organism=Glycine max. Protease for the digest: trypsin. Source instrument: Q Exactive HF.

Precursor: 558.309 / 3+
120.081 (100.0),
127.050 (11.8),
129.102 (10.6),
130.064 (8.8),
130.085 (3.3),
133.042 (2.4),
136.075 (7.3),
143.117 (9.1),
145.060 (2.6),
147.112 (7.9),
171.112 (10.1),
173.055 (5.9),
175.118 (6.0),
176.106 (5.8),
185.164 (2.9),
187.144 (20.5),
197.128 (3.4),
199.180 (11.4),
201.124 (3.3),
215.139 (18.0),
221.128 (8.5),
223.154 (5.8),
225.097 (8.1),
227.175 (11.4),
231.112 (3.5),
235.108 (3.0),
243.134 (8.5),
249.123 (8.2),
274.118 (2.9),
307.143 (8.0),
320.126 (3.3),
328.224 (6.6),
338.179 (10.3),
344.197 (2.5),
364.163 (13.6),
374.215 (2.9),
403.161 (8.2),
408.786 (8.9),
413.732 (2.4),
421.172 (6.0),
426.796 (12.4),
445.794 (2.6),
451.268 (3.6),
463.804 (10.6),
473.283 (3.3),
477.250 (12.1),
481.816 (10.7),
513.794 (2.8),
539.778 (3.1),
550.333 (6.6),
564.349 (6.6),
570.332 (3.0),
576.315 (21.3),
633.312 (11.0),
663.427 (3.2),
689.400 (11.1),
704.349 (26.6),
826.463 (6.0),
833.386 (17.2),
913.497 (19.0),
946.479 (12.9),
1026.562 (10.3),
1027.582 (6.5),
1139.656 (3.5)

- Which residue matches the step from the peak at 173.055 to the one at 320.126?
  The step is 147.071; phenylalanine (F) has residue mass 147.068 and matches it.

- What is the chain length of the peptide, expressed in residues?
  It contains 15 residues.

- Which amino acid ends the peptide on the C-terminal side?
  That is lysine (K).

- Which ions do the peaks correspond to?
  imm F: 120.081
y(1)-H2O: 129.102
y(1)-NH3: 130.085
imm C(cam): 133.042
a(2): 145.060
y(1): 147.112
b(2): 173.055
int(TI-CO): 187.144
int(TI-H2O): 197.128
int(IL-CO): 199.180
int(LS): 201.124
int(TI): 215.139
int(FT-CO): 221.128
int(SH): 225.097
int(IL): 227.175
int(FT-H2O): 231.112
int(FT): 249.123
y(2): 307.143
b(3): 320.126
int(TIL): 328.224
int(LSH): 338.179
y(3): 364.163
b(4)-H2O: 403.161
y(7)++: 413.732
b(4): 421.172
int(LLSH): 451.268
y(4): 477.250
y(9)++: 513.794
y(10)++: 570.332
y(5): 576.315
y(6): 689.400
y(7): 826.463
y(8): 913.497
y(9): 1026.562
y(10): 1139.656

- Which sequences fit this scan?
  1. GDFTILLSHIVLGC[Carbamidomethyl]K: 0.99
Likely also present: VALEAC[Carbamidomethyl]VQAR (2+, m/z 558.79): b(2) 171.112, y(1) 175.118, y(3) 374.215, y(4) 473.283, y(5) 633.312, y(6) 704.349, y(7) 833.386, y(8) 946.479